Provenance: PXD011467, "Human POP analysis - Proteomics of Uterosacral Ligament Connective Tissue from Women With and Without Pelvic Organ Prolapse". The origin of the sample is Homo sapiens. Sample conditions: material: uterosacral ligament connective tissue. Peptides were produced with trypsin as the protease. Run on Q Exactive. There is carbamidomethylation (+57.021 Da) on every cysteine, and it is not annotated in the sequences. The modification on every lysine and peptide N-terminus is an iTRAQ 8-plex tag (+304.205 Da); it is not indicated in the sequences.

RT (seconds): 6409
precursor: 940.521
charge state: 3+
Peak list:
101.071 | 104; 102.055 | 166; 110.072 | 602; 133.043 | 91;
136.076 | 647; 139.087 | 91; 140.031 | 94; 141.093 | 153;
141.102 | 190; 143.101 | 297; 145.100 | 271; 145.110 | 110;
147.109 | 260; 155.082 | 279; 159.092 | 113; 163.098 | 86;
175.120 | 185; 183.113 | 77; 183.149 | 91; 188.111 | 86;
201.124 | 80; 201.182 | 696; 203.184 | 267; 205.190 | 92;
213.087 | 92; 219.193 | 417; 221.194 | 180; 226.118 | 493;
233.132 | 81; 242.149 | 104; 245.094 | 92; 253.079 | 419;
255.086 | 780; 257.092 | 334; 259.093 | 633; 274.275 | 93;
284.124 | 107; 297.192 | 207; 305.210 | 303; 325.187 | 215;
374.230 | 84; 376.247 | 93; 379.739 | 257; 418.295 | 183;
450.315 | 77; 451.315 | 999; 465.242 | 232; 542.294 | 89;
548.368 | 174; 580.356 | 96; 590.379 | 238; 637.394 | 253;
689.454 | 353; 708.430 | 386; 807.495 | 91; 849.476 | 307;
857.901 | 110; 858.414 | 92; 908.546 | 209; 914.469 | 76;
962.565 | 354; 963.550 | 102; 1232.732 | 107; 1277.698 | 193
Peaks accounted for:
y1 +K 451.315
y2 +W 637.394
y3 +A 708.430
y4 +V 807.495
y5 +T 908.546
y9 1232.732
b1 +A 376.247
b3 +TL 590.379
b4 +V 689.454
b5 +C 849.476
b6 +L 962.565
b9 +ISD 1277.698
int. PGA 226.118
int. PGAV 325.187
Imm-C(cam) 133.043
Imm-Y 136.076
Imm-W 159.092
cleaved tag 305.210
Top hit: ATLVCLISDFYPGAVTVAWK [99%]
Modified residues: only the fixed ones; Chemical formula: C118[13C]14H207N29[15N]2O34S; Calculated mass: 2818.5553 Da; Share of listed intensity explained: 37%; Order not shown by the fragments: T2-L3, I7-D9, F10-Y11, P12-V15